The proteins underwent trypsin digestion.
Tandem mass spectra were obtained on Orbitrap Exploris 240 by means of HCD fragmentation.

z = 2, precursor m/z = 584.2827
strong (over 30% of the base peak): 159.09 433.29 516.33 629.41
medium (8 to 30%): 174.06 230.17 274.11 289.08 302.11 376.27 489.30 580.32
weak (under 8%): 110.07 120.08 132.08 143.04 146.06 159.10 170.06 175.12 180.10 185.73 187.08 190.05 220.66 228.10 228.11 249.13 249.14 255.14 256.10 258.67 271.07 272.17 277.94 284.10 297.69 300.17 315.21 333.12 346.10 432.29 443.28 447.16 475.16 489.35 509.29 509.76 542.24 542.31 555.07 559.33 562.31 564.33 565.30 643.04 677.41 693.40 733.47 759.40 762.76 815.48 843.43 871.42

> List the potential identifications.
[Acetyl]-MDWLM[Oxidation]GK[TMT6plex] (99%)

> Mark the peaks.
159.09: immonium W
516.33: y3-CH4SO
433.29: y2
629.41: y4-CH4SO
580.32: y3
274.11: int(DW-CO)
174.06: b1
376.27: y1
302.11: int(DW)
230.17: whole tag
289.08: b2
447.16: a3
693.40: y4
146.06: a1
272.17: int(WL-CO)
475.16: b3
271.07: b2-H2O
562.31: y3-H2O
815.48: y5-CH4SO
300.17: int(WL)